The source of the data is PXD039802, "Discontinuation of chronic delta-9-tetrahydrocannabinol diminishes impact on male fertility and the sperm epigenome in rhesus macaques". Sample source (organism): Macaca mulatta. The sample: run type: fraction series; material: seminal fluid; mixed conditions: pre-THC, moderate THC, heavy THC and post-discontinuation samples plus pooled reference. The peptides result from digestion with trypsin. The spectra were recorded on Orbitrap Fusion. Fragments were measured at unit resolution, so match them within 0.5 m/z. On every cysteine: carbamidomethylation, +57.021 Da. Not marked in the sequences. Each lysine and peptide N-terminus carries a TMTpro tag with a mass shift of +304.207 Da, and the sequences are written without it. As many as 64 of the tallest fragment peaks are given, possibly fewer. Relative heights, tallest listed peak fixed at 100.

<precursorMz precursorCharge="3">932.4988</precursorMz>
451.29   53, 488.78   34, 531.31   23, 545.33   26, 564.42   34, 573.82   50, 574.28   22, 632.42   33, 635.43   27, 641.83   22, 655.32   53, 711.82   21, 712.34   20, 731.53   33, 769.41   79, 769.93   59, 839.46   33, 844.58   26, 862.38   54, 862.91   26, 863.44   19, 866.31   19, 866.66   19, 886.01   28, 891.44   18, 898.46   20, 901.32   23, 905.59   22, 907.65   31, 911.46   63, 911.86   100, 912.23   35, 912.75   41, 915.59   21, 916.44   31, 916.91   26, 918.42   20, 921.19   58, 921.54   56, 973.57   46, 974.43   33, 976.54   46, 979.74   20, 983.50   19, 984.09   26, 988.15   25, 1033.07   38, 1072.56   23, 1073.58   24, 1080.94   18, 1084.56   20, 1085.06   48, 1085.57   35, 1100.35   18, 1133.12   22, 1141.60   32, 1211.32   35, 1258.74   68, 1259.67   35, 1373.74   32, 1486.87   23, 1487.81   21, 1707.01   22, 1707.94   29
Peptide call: AVCGFHLGYLDGEVELVTGVVTR
ID confidence: 99%
Could also be: none
PTMs: only the fixed ones | Elemental formula: C119[13C]7H200N30[15N]2O37S | Theoretical neutral mass: 2794.4648 Da | Matched intensity: 49% | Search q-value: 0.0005
Assignments:
488.78,b6++
531.31,y5
545.33,b7++
573.82,b8++
632.42,y6
635.43,b3
655.32,b9++
711.82,b10++
731.53,y7
769.41,b11++
839.46,b5
844.58,y8
862.38,b13++
911.86,b14++
973.57,y9
974.43,y9 M+1
976.54,b6 or b15++
1033.07,b16++
1073.58,b17-H2O++
1080.94,y20++
1133.12,b18++
1211.32,b20++
1258.74,y12
1259.67,y12 M+1
1373.74,y13
1486.87,y14
1487.81,y14 M+1
1707.01,y16